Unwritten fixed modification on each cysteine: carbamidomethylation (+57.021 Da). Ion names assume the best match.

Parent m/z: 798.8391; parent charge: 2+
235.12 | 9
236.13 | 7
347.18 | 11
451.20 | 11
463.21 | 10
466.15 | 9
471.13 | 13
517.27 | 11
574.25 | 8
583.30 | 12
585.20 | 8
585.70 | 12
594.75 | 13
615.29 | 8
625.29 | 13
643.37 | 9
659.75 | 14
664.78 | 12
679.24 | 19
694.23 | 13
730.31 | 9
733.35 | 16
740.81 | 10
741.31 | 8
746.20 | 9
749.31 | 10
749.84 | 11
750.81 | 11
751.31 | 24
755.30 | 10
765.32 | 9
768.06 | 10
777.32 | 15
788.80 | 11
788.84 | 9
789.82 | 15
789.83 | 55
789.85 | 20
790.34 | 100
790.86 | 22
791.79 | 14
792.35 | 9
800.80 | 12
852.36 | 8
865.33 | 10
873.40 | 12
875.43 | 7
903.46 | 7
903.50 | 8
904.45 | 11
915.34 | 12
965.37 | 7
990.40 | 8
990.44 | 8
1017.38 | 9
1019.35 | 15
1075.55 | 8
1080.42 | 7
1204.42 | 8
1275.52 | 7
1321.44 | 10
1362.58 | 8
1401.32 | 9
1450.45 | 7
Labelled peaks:
- y4, 517.27
- y6, 733.35
- y8, 903.46
- y10, 1275.52
- y11, 1362.58
- b2, 235.12
- b4, 451.20
- b5, 694.23
- b8, 965.37
- b9, 1080.42
- y12-H2O 2+, 741.31
- prec-H3PO4 2+, 749.84
- prec-H2O 2+, 789.83
- prec-NH3 2+, 790.34
Match: PHSEY[+79.9663]GLTDNVER (0.98)
Modifications: phosphorylation on Y5; Molecular formula: C64H98N19O27P; Error: +1.2 ppm; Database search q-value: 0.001; Source protein: Protein dpy-30 homolog (DPY30, Q9C005); Position in protein: 17-29; Observed mass: 1595.664 Da; Order not fixed by the main ion series: P1-H2, G6-L7, N10-R13

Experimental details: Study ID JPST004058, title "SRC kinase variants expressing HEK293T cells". The sample under study is from Homo sapiens. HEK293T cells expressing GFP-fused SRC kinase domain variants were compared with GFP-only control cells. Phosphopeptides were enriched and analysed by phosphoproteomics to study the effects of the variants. Recorded for this sample: strain: HEK293T; material: cell lysate; extract: TiO2 phosphopeptide enrichment. Cleaved with trypsin.